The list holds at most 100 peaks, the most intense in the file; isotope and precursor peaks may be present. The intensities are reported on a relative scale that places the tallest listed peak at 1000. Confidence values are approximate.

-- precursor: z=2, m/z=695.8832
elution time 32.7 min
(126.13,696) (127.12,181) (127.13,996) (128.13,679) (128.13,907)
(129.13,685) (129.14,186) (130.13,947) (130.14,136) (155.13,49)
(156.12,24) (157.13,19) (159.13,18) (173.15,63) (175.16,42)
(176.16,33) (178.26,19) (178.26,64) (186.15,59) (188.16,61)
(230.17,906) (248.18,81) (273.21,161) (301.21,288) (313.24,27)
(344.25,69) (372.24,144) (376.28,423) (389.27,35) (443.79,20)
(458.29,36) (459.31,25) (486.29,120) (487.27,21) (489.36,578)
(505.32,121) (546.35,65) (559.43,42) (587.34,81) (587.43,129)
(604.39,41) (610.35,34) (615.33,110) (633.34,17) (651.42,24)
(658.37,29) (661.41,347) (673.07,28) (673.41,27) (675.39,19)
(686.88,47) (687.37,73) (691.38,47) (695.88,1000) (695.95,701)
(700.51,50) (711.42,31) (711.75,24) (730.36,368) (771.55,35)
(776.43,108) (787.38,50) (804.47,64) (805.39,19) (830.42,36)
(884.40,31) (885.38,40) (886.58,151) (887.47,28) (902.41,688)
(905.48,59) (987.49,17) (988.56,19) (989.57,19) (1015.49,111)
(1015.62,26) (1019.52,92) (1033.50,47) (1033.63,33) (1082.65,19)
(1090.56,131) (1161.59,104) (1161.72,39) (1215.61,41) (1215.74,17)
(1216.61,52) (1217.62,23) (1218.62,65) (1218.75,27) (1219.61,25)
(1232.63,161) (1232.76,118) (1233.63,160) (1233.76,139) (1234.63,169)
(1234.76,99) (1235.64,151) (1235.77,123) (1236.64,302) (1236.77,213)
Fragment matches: 376.28 [y1] | 489.36 [y2] | 604.39 [y3] | 661.41 [y4] | 776.43 [y5] | 905.48 [y6] | 1019.52 [y7] | 1090.56 [y8] | 301.21 [b1] | 372.24 [b2] | 486.29 [b3] | 615.33 [b4] | 730.36 [b5] | 787.38 [b6] | 902.41 [b7] | 1015.49 [b8] | 887.47 [y6-H2O] | 884.40 [b7-H2O] | 885.38 [b7-NH3] | 273.21 [a1] | 344.25 [a2] | 458.29 [a3] | 587.34 [a4] | 987.49 [a8] | 686.88 [prec-H2O++] | 687.37 [prec-NH3++] | 695.88 [prec++] | 230.17 [tag ion] | 126.13 [reporter ion] | 127.12 [reporter ion] | 127.13 [reporter ion] | 128.13 [reporter ion] | 128.13 [reporter ion] | 129.13 [reporter ion] | 129.14 [reporter ion] | 130.13 [reporter ion] | 130.14 [reporter ion]
Putative IDs: {"[+229.1629]-AANEDGDIK[+229.1629]": 0.99}
Modified residues: a TMT 6/10/11-plex tag on the N-terminus and a TMT 6/10/11-plex tag on K9 | Molecular formula: C53[13C]8H101N13[15N]2O21 | Monoisotopic mass: 1389.7506 Da | Intensity explained: 72% | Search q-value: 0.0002 | Residues the ladder does not order: none

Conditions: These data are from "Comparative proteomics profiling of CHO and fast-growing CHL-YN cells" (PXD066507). Source organism: Cricetulus griseus. Conditions of this sample: tmt channels: CHO-K1-IgG cells, CHL-YN-IgG cells, lung tissue (triplicates); fraction: 12. Proteolysis was carried out with trypsin. The peptide ions were fragmented by HCD; the mass spectrometer was Orbitrap Fusion Lumos.